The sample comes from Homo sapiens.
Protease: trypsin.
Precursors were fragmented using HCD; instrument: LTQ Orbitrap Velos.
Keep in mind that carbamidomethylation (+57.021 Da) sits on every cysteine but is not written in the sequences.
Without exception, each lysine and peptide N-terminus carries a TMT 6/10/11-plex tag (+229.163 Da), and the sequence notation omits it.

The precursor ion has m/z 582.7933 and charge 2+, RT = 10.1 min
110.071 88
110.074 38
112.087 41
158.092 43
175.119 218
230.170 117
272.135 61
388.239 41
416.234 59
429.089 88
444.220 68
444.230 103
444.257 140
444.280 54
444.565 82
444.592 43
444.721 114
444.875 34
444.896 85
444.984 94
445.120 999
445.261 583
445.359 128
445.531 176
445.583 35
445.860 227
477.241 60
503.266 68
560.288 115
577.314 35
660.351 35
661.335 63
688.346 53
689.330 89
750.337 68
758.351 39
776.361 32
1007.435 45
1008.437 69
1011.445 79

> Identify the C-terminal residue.
It is arginine (R).

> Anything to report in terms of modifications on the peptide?
Modifications to report: none.

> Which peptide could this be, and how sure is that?
GESGQSTNR
Probability correct: 0.99
Not ruled out: none found

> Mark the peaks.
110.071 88 none
110.074 38 none
112.087 41 Imm-R-NH3
158.092 43 y(1)-NH3
175.119 218 y(1)
230.170 117 cleaved tag
272.135 61 y(2)-NH3
388.239 41 a(2)
416.234 59 b(2)
429.089 88 none
444.220 68 none
444.230 103 none
444.257 140 none
444.280 54 none
444.565 82 none
444.592 43 none
444.721 114 none
444.875 34 none
444.896 85 none
444.984 94 none
445.120 999 none
445.261 583 none
445.359 128 none
445.531 176 none
445.583 35 none
445.860 227 none
477.241 60 y(4)
503.266 68 b(3)
560.288 115 b(4)
577.314 35 none
660.351 35 a(5)
661.335 63 none
688.346 53 b(5)
689.330 89 none
750.337 68 none
758.351 39 b(6)-NH3
776.361 32 none
1007.435 45 none
1008.437 69 none
1011.445 79 none

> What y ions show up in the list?
y1 and y4.

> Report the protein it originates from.
Semenogelin-1 (SEMG1, P04279), residues 405 to 413.